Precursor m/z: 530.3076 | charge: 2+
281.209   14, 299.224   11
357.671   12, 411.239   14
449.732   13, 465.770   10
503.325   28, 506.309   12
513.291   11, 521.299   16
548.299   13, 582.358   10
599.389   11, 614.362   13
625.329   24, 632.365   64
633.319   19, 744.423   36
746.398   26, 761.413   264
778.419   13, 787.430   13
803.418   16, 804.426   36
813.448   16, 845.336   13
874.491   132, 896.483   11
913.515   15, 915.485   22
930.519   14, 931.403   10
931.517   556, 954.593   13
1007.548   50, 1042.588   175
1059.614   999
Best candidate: KGIEESLRK
Confidence: 0.99
Mods: none; Molecular formula: C45H82N14O15; Precursor mass error: -7.3 ppm; Intensity explained: 77%; Backbone bonds with an ion: 6 of 8; From protein: Hydroxyacyl-coenzyme A dehydrogenase, mitochondrial (HADH, Q16836); Residues: 68-76; Species: Homo sapiens; Neutral mass: 1058.601 Da; Stretches of unproven order: S6-R8
Interpreted peaks:
281.209   14 (unassigned), 299.224   11 (unassigned)
357.671   12 (unassigned), 411.239   14 (unassigned)
449.732   13 (unassigned), 465.770   10 (unassigned)
503.325   28 (y4), 506.309   12 (unassigned)
513.291   11 (unassigned), 521.299   16 (p-H2O++)
548.299   13 (unassigned), 582.358   10 (unassigned)
599.389   11 (unassigned), 614.362   13 (y5-H2O)
625.329   24 (unassigned), 632.365   64 (y5)
633.319   19 (unassigned), 744.423   36 (unassigned)
746.398   26 (unassigned), 761.413   264 (y6)
778.419   13 (unassigned), 787.430   13 (unassigned)
803.418   16 (unassigned), 804.426   36 (unassigned)
813.448   16 (unassigned), 845.336   13 (unassigned)
874.491   132 (y7), 896.483   11 (b8-NH3)
913.515   15 (b8), 915.485   22 (unassigned)
930.519   14 (unassigned), 931.403   10 (unassigned)
931.517   556 (y8), 954.593   13 (unassigned)
1007.548   50 (unassigned), 1042.588   175 (unassigned)
1059.614   999 (p)

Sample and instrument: The sample derives from Homo sapiens. Cleaved with trypsin. Spectra were acquired on timsTOF Pro 2.